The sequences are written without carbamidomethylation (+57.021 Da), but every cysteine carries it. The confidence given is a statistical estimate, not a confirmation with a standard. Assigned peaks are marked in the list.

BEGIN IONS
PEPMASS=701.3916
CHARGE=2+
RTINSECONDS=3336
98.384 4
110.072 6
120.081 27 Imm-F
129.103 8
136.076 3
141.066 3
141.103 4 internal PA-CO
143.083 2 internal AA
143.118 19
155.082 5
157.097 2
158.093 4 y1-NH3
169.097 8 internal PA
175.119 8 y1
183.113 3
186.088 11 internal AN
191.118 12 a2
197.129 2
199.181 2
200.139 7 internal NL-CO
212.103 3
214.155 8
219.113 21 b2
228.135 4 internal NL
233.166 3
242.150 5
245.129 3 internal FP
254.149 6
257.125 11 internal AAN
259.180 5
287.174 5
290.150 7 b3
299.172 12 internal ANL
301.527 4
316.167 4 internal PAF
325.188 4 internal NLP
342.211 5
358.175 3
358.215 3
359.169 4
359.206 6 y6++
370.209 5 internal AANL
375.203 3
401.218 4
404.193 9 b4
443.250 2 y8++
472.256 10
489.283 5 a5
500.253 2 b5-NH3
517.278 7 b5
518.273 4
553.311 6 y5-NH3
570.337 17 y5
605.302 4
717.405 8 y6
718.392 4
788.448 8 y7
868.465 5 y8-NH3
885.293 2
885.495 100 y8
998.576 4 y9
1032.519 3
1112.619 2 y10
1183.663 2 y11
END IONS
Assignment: FAANLPAFPANLR (prob. 90%)
Modifications: none | Molecular formula: C66H100N18O16 | Precursor error: +8.7 ppm | Intensity explained: 70% | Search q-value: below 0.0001 | Species: Streptomyces peucetius | Neutral mass: 1400.769 Da

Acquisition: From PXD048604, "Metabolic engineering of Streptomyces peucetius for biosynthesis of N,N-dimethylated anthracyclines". The sample analysed here came from Streptomyces peucetius subsp. caesius. Biomass lysed in SDS buffer, chloroform-methanol precipitation, RapiGest, DTT/iodoacetamide, trypsin digestion, StageTip C18 desalting; nanoLC (HSS T3 C18) on Q Exactive HF, positive DDA, MaxQuant LFQ. Digested with trypsin. The spectra come from Q Exactive HF, and fragmentation was by HCD.